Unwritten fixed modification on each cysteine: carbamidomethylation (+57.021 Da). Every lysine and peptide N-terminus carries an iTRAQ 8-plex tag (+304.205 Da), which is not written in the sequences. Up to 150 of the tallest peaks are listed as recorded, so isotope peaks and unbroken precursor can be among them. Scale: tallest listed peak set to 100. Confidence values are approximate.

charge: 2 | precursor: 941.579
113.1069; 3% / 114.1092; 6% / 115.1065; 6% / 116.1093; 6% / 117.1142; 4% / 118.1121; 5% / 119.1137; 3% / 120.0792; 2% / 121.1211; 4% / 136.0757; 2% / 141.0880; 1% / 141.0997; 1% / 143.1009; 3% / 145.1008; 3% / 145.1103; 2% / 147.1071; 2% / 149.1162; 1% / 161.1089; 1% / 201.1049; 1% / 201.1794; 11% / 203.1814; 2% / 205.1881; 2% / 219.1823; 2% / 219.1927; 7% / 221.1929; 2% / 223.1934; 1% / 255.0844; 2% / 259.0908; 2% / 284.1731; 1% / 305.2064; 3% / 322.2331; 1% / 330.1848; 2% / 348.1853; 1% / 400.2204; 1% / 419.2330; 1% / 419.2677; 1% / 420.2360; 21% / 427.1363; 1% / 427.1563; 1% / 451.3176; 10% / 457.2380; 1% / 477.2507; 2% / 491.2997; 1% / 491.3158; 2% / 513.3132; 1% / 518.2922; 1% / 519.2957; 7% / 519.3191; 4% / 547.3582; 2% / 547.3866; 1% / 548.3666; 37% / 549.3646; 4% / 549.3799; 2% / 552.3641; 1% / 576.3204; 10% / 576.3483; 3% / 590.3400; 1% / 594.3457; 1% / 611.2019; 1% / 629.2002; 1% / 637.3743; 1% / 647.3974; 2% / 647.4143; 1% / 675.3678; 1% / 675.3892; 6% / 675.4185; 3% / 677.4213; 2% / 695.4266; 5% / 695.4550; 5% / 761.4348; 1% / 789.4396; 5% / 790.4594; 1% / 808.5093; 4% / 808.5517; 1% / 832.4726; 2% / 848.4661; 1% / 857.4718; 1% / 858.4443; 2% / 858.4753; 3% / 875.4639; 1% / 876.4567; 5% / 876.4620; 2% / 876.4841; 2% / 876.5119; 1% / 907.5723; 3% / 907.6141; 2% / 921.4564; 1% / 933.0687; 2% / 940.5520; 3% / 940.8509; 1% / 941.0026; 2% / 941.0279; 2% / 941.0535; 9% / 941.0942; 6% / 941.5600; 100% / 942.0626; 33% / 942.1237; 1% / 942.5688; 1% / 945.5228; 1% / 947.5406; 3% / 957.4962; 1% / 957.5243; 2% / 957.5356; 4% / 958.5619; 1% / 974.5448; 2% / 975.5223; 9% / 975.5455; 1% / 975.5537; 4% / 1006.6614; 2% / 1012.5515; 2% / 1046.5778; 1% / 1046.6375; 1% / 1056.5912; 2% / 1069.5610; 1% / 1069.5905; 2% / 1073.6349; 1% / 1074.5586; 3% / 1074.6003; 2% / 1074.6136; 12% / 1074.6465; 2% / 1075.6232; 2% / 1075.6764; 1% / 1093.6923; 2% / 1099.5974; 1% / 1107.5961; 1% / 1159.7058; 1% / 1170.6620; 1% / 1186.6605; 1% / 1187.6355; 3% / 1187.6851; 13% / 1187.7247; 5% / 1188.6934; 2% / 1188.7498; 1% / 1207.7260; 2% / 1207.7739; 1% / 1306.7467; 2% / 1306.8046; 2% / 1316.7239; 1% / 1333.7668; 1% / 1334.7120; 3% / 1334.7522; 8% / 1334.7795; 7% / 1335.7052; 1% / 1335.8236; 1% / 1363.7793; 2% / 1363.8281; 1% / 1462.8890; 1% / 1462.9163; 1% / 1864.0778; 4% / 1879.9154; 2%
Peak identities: 451.3176 -> y1; 548.3666 -> y2; 695.4266 -> y3; 808.5093 -> y4; 907.5723 -> y5; 1006.6614 -> y6; 1093.6923 -> y7; 547.3582 -> y7++; 1207.7260 -> y8; 1306.8046 -> y9; 1363.8281 -> y10; 1462.8890 -> y11; 420.2360 -> b1; 519.2957 -> b2; 576.3204 -> b3; 675.3892 -> b4; 789.4396 -> b5; 876.4620 -> b6; 975.5537 -> b7; 1074.6136 -> b8; 1187.6851 -> b9; 1334.7522 -> b10; 677.4213 -> y3-H2O; 1075.6764 -> y7-H2O; 858.4753 -> b6-H2O; 957.5356 -> b7-H2O; 1056.5912 -> b8-H2O; 1170.6620 -> b9-NH3; 1316.7239 -> b10-H2O; 491.3158 -> a2; 647.3974 -> a4; 947.5406 -> a7; 933.0687 -> precursor-NH3++; 941.5600 -> precursor++; 113.1069 -> tag reporter; 114.1092 -> tag reporter; 115.1065 -> tag reporter; 116.1093 -> tag reporter; 117.1142 -> tag reporter; 118.1121 -> tag reporter; 119.1137 -> tag reporter; 121.1211 -> tag reporter; 549.3646 -> y2 13C; 942.0626 -> precursor++ 13C; 942.5688 -> precursor++ 13C2; 1075.6232 -> b8 13C; 1188.6934 -> b9 13C
Best hit: DVGVNSVVLFPK (99%)
Modified residues: only the fixed ones | Elemental formula: C73[13C]14H144N20[15N]2O23 | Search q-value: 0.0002 | Observed mass: 1881.143 Da

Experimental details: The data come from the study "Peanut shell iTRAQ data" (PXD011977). The sample was taken from Arachis hypogaea. Recorded for this sample: run type: fraction series; material: shell; extract: high-pH reversed-phase peptide fraction; itraq channels: mixed treatment conditions. Digest: trypsin. Instrument used: TripleTOF 5600.